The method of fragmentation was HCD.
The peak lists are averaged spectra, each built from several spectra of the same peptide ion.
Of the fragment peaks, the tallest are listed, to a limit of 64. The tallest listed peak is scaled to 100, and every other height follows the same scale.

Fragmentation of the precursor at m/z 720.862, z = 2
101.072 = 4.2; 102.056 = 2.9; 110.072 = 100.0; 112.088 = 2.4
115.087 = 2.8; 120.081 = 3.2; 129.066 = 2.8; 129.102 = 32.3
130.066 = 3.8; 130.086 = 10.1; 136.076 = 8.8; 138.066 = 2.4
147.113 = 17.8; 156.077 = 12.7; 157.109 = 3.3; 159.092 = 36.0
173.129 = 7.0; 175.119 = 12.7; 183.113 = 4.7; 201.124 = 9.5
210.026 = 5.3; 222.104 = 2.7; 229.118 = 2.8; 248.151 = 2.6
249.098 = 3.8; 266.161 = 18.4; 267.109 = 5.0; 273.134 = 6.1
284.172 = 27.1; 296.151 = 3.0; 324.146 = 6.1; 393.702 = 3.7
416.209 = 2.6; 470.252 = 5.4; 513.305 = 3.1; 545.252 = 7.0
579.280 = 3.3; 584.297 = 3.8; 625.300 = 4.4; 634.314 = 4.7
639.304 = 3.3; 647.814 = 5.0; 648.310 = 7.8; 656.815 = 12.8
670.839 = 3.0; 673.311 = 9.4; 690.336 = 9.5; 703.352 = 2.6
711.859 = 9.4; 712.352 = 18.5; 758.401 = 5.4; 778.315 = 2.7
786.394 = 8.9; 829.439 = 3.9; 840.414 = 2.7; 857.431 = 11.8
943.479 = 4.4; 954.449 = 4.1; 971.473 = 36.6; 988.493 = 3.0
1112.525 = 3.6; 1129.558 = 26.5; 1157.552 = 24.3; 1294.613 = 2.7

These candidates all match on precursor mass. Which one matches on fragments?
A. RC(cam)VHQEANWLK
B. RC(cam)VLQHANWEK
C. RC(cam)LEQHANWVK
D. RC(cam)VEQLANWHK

The answer is D. The b and y ions that match come to 4 for A, 4 for B, 3 for C and 15 for D.

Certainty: 0.99
Annotated peaks: imm Q at 101.07; imm E at 102.06; imm H at 110.07; imm R-NH3 at 112.09; y1-H2O at 129.10; y1-NH3 at 130.09; y1 at 147.11; imm W at 159.09; int(VE-CO) at 201.12; int(VE) at 229.12; y2-H2O at 266.16; y2 at 284.17; int(WH-CO) at 296.15; int(WH) at 324.15; b6++ at 393.70; b3 at 416.21; y3 at 470.25; b4 at 545.25; b9++ at 579.28; y4 at 584.30; b10++ at 647.81; b10++ 13C at 648.31; b5 at 673.31; parent-H2O++ at 711.86; parent-NH3++ at 712.35; a6 at 758.40; b6 at 786.39; a7 at 829.44; b7 at 857.43; a8 at 943.48; b8-NH3 at 954.45; b8 at 971.47; a9 at 1129.56; b9 at 1157.55; b10 at 1294.61